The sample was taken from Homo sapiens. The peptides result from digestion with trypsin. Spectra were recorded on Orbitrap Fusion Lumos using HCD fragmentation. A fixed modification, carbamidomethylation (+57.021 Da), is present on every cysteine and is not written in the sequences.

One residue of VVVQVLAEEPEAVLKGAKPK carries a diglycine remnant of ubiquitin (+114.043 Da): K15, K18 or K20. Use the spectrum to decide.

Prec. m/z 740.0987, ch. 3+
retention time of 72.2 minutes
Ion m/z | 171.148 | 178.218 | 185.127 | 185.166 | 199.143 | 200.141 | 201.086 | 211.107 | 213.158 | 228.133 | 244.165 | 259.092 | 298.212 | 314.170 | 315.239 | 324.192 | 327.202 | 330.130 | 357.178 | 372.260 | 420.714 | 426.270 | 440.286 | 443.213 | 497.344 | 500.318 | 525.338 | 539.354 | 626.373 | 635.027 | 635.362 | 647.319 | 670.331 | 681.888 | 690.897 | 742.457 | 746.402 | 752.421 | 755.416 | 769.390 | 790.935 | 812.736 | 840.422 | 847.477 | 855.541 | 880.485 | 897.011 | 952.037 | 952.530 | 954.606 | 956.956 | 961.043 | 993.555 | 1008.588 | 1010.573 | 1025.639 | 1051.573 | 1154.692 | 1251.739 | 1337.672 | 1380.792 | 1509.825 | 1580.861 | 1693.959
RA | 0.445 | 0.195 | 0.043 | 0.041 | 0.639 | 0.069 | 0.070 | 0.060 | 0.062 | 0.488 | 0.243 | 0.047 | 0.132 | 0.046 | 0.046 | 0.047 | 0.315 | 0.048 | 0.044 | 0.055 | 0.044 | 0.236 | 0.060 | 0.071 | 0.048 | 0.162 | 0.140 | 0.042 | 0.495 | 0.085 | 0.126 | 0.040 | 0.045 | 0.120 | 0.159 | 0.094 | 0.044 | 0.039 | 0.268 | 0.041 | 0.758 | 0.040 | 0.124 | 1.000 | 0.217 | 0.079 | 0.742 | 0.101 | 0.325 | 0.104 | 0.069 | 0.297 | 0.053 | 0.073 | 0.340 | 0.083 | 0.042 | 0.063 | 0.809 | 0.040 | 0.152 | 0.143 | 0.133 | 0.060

The modified site is K15, giving VVVQVLAEEPEAVLK[+114.0429]GAKPK. The ion evidence from y3+ at 372.260 and y5+ at 500.318 matches a modified K15 and not a modification on K18. y2+ at 244.165, y3+ at 372.260 and y5+ at 500.318 can be matched with the modification on K15, but not with it on K20.

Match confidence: 99%
Fragment matches: 244.165 (y2+) | 372.260 (y3+) | 500.318 (y5+) | 742.457 (y6+) | 855.541 (y7+) | 954.606 (y8+) | 1025.639 (y9+) | 1154.692 (y10+) | 1251.739 (y11+) | 626.373 (y11++) | 1380.792 (y12+) | 690.897 (y12++) | 1509.825 (y13+) | 755.416 (y13++) | 1580.861 (y14+) | 790.935 (y14++) | 1693.959 (y15+) | 847.477 (y15++) | 897.011 (y16++) | 961.043 (y17++) | 1010.573 (y18++) | 199.143 (b2+) | 298.212 (b3+) | 426.270 (b4+) | 525.338 (b5+) | 681.888 (y12-H2O++) | 952.037 (y17-H2O++) | 952.530 (y17-NH3++) | 171.148 (a2+) | 497.344 (a5+) | 185.127 (internal LA) | 185.166 (internal VL-CO) | 200.141 (internal AK) | 201.086 (internal AE) | 213.158 (internal VL) | 228.133 (internal VQ) | 259.092 (internal EE) | 314.170 (internal LAE) | 327.202 (internal VVQ) | 330.130 (internal AEE) | 440.286 (internal VQVL) | 443.213 (internal LAEE)